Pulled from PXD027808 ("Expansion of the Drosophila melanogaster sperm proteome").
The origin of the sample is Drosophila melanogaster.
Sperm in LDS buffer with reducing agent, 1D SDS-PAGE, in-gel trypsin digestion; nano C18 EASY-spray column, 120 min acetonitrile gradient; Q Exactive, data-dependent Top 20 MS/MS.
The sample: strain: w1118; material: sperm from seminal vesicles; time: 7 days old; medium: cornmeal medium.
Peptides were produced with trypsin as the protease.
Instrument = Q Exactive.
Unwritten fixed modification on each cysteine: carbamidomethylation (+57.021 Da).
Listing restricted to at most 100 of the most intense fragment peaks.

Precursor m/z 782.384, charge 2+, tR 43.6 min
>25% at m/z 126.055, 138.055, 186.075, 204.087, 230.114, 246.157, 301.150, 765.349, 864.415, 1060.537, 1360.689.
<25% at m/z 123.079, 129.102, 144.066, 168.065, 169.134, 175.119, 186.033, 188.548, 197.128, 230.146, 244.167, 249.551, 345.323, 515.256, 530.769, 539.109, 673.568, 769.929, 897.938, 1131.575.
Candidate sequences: {"TQAPVVSYPGDAR plus O-linked sugar of composition HexNAc1 (+203.079 Da), site not determined": 0.90}
Neutral mass: 1562.753 Da
Marked peaks: 1060.537 [y10+], 1360.689 [Y0+], 230.114 [b2+], 765.349 [y7+], 864.415 [y8+], 204.087 [HexNAc oxonium], 246.157 [y2+], 186.075 [HexNAc-H2O oxonium], 301.150 [b3+], 138.055 [HexNAc fragment oxonium], 1131.575 [y11+], 144.066 [HexNAc fragment oxonium], 515.256 [y5+], 169.134 [int. PV-CO], 175.119 [y1+], 530.769 [y10++], 168.065 [HexNAc-2H2O oxonium], 197.128 [int. PV]